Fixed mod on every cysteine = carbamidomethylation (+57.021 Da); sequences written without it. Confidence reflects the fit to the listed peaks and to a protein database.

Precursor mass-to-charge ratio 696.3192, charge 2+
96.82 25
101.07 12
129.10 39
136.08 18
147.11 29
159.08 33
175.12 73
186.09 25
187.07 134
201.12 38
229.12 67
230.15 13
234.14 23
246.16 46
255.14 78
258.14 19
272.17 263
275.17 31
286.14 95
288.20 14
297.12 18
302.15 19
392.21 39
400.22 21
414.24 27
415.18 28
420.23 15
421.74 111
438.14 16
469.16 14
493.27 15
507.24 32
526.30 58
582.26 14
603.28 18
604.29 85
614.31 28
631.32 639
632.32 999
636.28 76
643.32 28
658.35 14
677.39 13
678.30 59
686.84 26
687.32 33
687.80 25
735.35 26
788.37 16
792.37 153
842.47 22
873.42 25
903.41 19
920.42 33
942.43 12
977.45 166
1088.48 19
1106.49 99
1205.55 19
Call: GQ(deam)VEGQGVEDGTSK
How sure: high, 98%
Lower-ranked matches: none
Elemental formula: C55H90N16O26
Theoretical neutral mass: 1390.6212 Da
Mass error: +1.9 ppm
Bonds covered: 11 of 13
Assignments: 101.07 = immonium Q, 129.10 = y1-H2O, 147.11 = y1, 159.08 = a2, 187.07 = b2, 234.14 = y2, 258.14 = a3, 286.14 = b3, 392.21 = y4, 415.18 = b4, 507.24 = y5, 582.26 = b6-H2O, 603.28 = y12++, 636.28 = y6, 687.80 = parent-NH3++, 735.35 = y7, 792.37 = y8, 903.41 = y9-NH3, 920.42 = y9, 977.45 = y10, 1088.48 = y11-H2O, 1106.49 = y11

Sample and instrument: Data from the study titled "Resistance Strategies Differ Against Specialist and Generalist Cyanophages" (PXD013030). The digestion used trypsin. For these measurements the instrument was Q Exactive and fragmentation was done by HCD.